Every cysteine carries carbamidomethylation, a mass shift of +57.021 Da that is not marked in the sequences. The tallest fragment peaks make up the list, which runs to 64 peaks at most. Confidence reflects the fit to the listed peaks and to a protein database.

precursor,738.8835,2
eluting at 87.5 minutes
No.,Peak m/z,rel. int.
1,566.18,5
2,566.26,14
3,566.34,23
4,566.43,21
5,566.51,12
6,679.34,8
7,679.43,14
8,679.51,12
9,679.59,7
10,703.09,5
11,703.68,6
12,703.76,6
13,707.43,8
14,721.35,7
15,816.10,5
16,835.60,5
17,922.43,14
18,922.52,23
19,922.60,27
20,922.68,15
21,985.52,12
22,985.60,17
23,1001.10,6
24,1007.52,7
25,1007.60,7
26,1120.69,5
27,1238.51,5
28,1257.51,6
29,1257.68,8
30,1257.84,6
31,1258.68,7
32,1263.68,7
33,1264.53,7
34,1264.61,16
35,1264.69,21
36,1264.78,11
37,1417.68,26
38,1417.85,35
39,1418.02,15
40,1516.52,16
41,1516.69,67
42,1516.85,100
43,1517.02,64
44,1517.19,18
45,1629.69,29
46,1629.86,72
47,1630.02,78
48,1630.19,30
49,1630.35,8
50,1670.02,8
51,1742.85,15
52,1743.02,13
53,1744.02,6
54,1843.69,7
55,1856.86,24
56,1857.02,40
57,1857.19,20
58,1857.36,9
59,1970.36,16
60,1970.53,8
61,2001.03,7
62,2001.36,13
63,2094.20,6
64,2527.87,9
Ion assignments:
mz,ion
922.60,y8
1264.69,y11
566.34,y10-18^2
985.60,a9
Peptide call: IVDNIDDLDLGFK (60%)

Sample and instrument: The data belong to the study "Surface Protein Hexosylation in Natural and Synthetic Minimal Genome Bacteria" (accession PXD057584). Species in the dataset: Mycoplasmoides genitalium G37 and Mycoplasma mycoides subsp. capri str. GM12. Stationary-phase cells grown in SP4 with maltose, PBS-washed, osmotically lysed, membranes pelleted at 36,000 x g; Rapigest, reduction/alkylation, trypsin/Lys-C digest, C18 cleanup; nanoLC C18 on Orbitrap Velos Pro, top-18 CID DDA. Sample details: strain: JCVI-Syn3A; material: membrane-enriched cell fraction; genotype: synthetic minimal genome; medium: SP4 medium with 3 mg/mL maltose; time: stationary phase; extract: trypsin/Lys-C digest, C18 cleanup. Proteolysis: trypsin. The mass spectrometer was LTQ Orbitrap Velos Pro. The fragment scans are low resolution (about ±0.5 m/z).